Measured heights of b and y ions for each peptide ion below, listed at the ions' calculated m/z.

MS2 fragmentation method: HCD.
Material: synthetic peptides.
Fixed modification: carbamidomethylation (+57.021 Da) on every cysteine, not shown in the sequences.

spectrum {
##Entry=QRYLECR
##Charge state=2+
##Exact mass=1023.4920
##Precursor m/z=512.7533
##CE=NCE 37
MZ | Int. % | Annotation
175.119 | 36 | y1
285.167 | 19 | b2
335.150 | 100 | y2
370.673 | 1 | y5^2
448.230 | 8 | b3
448.724 | 8 | y6^2
464.192 | 37 | y3
561.314 | 18 | b4
577.276 | 36 | y4
690.357 | 60 | b5
740.340 | 71 | y5
850.388 | 10 | b6
}

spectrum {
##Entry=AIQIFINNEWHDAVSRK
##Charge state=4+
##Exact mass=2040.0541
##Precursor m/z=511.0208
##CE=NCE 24
MZ | Int. % | Annotation
147.113 | 2 | y1
185.128 | 38 | b2
280.679 | 3 | y5^2
313.187 | 35 | b3
390.246 | 3 | y3
406.722 | 4 | y7^2
414.539 | 1 | y10^3
426.271 | 17 | b4
452.553 | 9 | y11^3
489.314 | 2 | y4
490.248 | 14 | y12^3
499.762 | 26 | y8^2
539.271 | 41 | y13^3
560.352 | 3 | y5
564.283 | 14 | y9^2
573.340 | 19 | b5
576.965 | 26 | y14^3
619.652 | 24 | y15^3
621.305 | 41 | y10^2
657.346 | 2 | y16^3
675.378 | 4 | y6
678.326 | 100 | y11^2
686.424 | 4 | b6
734.868 | 51 | y12^2
808.402 | 44 | y13^2
812.437 | 2 | y7
864.944 | 4 | y14^2
}

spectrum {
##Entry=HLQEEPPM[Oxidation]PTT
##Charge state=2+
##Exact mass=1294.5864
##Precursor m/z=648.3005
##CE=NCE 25
MZ | Int. % | Annotation
120.066 | 1 | y1
221.113 | 3 | y2
251.150 | 8 | b2
318.166 | 67 | y3
367.677 | 7 | b6^2
379.209 | 3 | b3
416.203 | 9 | b7^2
465.201 | 2 | y4
489.721 | 10 | b8^2
508.251 | 5 | b4
562.254 | 2 | y5
588.771 | 11 | b10^2
637.294 | 64 | b5
659.307 | 35 | y6
734.347 | 7 | b6
788.349 | 1 | y7
831.400 | 2 | b7
978.435 | 100 | b8
}

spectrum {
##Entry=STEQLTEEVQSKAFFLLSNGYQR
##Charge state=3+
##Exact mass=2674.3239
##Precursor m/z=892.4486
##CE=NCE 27
MZ | Int. % | Annotation
175.119 | 12 | y1
189.087 | 10 | b2
303.178 | 5 | y2
318.130 | 5 | b3
446.188 | 27 | b4
466.241 | 7 | y3
523.262 | 25 | y4
549.291 | 9 | y9^2
559.272 | 21 | b5
637.305 | 35 | y5
660.320 | 8 | b6
716.352 | 15 | b13^2
722.391 | 8 | y12^2
724.337 | 100 | y6
765.907 | 11 | y13^2
789.362 | 8 | b7
789.886 | 14 | b14^2
829.936 | 12 | y14^2
837.421 | 77 | y7
863.420 | 16 | b15^2
879.470 | 10 | y15^2
918.405 | 8 | b8
919.962 | 17 | b16^2
943.992 | 23 | y16^2
950.505 | 37 | y8
976.504 | 11 | b17^2
1008.513 | 39 | y17^2
1017.474 | 9 | b9
1059.037 | 88 | y18^2
1097.574 | 41 | y9
1115.579 | 59 | y19^2
1145.532 | 6 | b10
1179.608 | 26 | y20^2
1232.564 | 6 | b11
1244.129 | 14 | y21^2
1244.642 | 33 | y10
1315.679 | 20 | y11
1431.696 | 9 | b13
}

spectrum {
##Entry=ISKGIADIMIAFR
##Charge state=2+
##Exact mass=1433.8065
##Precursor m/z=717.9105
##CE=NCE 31
MZ | Int. % | Annotation
175.119 | 10 | y1
201.123 | 8 | b2
322.187 | 5 | y2
329.218 | 10 | b3
386.240 | 25 | b4
393.224 | 14 | y3
499.324 | 16 | b5
506.309 | 9 | y4
570.361 | 6 | b6
617.852 | 74 | y11^2
637.349 | 18 | y5
661.368 | 38 | y12^2
685.388 | 7 | b7
750.433 | 33 | y6
798.472 | 2 | b8
865.460 | 36 | y7
929.512 | 3 | b9
936.497 | 95 | y8
1042.597 | 1 | b10
1049.581 | 24 | y9
1106.603 | 100 | y10
1234.698 | 8 | y11
1321.730 | 4 | y12
}